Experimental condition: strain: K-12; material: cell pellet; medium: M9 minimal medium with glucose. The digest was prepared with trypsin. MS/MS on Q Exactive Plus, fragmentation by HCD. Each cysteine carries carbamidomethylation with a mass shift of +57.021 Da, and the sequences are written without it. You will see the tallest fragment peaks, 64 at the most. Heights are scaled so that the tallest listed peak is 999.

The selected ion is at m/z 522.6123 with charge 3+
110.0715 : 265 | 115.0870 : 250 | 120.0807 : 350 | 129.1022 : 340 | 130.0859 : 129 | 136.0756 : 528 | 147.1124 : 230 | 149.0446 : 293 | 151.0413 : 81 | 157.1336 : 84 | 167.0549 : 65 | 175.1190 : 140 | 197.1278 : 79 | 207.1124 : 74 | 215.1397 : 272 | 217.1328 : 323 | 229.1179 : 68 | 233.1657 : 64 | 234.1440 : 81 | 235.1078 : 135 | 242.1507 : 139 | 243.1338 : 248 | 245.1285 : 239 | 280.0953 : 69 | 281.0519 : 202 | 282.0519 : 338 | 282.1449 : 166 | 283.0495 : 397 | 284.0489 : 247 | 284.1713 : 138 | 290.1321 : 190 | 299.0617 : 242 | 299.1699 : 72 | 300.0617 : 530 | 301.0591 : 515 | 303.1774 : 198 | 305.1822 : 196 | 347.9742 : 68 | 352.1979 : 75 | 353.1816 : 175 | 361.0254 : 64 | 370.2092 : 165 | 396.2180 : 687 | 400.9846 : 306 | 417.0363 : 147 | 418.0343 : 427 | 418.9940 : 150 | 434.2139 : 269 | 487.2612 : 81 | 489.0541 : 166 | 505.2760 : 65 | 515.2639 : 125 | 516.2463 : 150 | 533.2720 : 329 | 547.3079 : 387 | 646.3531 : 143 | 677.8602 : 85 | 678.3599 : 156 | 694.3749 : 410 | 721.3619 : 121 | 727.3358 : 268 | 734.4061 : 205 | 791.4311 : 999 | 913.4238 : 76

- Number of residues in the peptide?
  Residue count: 14.

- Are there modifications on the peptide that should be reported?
  No, there is none to report.

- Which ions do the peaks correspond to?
  147.1124 y1 | 234.1440 y2 | 305.1822 y3 | 547.3079 y5 | 694.3749 y6 | 791.4311 y7 | 396.2180 y7++ | 299.1699 b3 | 370.2092 b4 | 533.2720 b5 | 646.3531 b6 | 129.1022 y1-H2O | 130.0859 y1-NH3 | 282.1449 b3-NH3 | 352.1979 b4-H2O | 353.1816 b4-NH3 | 515.2639 b5-H2O | 516.2463 b5-NH3 | 505.2760 a5 | 242.1507 int(AVA) | 120.0807 immonium F | 136.0756 immonium Y

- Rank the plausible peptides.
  {"QAVAYLEPFIEASK": "99%"}

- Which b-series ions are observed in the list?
  b3, b4, b5 and b6.

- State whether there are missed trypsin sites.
  No site was missed.

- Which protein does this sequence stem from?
  Methionine synthase (metH, P13009), residues 727 to 740.

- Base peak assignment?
  For m/z 791.4311, the assignment is y7: the last 7 residues (PFIEASK), charge 1+.